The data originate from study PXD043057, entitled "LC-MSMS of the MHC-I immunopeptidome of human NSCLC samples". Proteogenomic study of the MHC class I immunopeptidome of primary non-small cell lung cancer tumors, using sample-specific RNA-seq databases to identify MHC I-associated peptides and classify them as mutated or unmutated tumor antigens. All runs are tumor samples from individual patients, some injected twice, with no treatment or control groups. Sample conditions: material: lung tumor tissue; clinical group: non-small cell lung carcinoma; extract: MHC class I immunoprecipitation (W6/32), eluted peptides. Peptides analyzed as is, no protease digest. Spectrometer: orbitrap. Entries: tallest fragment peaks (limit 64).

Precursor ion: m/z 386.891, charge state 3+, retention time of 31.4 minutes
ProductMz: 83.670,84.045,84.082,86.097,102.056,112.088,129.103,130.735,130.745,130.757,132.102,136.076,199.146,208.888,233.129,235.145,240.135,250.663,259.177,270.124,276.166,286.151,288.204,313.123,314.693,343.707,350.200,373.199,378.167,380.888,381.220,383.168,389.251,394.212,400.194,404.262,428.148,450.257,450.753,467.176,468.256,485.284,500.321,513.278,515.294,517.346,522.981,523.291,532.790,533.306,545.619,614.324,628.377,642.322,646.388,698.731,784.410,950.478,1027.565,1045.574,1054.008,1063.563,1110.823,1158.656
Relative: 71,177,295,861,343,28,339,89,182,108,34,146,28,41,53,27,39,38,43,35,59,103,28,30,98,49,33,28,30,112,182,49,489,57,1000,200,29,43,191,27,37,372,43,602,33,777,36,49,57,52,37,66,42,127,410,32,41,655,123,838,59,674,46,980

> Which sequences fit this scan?
RENLEKTRL [0.99]

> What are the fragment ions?
84.05 (immonium E-H2O) | 84.08 (immonium K-NH3) | 86.10 (immonium L/I) | 102.06 (immonium E) | 112.09 (immonium R-NH3) | 132.10 (y1) | 250.66 (y4-NH3^2+) | 259.18 (y4^2+) | 286.15 (b2) | 288.20 (y2) | 314.69 (y5-H2O^2+) | 380.89 (precursor-H2O^3+) | 381.22 (precursor-NH3^3+) | 383.17 (b3-NH3) | 389.25 (y3) | 400.19 (b3) | 485.28 (a4) | 500.32 (y4-NH3) | 513.28 (b4) | 515.29 (internal-EKTR) | 517.35 (y4) | 614.32 (a5) | 628.38 (y5-H2O) | 642.32 (b5) | 646.39 (y5) | 1027.57 (b8) | 1158.66 (precursor)

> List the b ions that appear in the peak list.
b2, b3, b4, b5 and b8.

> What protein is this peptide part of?
Caveolae-associated protein 1 (CAVIN1, Q6NZI2), residues 249 to 257.